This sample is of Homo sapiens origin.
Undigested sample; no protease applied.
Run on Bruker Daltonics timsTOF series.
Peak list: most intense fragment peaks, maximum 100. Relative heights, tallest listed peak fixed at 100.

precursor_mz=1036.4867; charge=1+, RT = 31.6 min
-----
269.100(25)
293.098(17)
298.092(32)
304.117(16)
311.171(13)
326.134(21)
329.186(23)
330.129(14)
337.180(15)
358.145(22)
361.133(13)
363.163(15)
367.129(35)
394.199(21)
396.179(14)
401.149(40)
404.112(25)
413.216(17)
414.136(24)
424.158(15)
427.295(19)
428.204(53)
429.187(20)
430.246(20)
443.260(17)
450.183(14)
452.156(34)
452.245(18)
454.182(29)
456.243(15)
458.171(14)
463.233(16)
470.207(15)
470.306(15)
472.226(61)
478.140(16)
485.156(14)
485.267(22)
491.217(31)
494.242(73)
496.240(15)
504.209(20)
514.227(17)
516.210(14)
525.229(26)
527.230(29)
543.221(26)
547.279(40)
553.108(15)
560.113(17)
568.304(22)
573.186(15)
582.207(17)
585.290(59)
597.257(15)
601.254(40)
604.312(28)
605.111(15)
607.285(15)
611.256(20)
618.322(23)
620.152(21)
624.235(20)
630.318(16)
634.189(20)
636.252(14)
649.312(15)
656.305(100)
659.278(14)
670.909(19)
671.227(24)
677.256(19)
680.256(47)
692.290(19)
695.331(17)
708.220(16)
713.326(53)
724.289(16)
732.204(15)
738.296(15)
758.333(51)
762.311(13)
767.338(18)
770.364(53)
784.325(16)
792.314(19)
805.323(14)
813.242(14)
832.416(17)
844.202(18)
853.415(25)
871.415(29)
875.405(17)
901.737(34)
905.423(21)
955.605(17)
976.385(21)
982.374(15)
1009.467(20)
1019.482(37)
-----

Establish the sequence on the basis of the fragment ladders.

Precursor m/z = 1036.4867, charge = 1+, neutral mass = 1035.479 Da.

b series, N-terminal end first, starting from the mass of a proton (1.007):
b? 330.129: +329.122 = an unassigned stretch
b? 401.149: +71.020 = A
b? 543.221: +142.072 = tentatively A + A
b? 656.305: +113.084 = L/I
b? 713.326: +57.021 = G
b? 770.364: +57.038 = G
b? 871.415: +101.051 = T
Subtracting water and the last b ion from MH+: 147.06 = F

That gives {329.122}A{142.072}LGGTF; these steps do not settle the rest. Read L as L or I.

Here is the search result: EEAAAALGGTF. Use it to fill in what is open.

329.122 = EEA (calculated 329.122)
142.072 = AA (calculated 142.074)
The whole peptide comes to 1035.487 Da, against 1035.479 measured.

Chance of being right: 99%
Peak annotations: b7 (656.305), y5 (494.242), b8 (713.326), b9 (770.364), b4 (401.149), y6-H2O (547.279), parent-NH3 (1019.482), b10 (871.415), b5-H2O (454.182), b6-H2O (525.229), b6 (543.221), b10-H2O (853.415), y7-H2O (618.322), b8-H2O (695.331), b3 (330.129)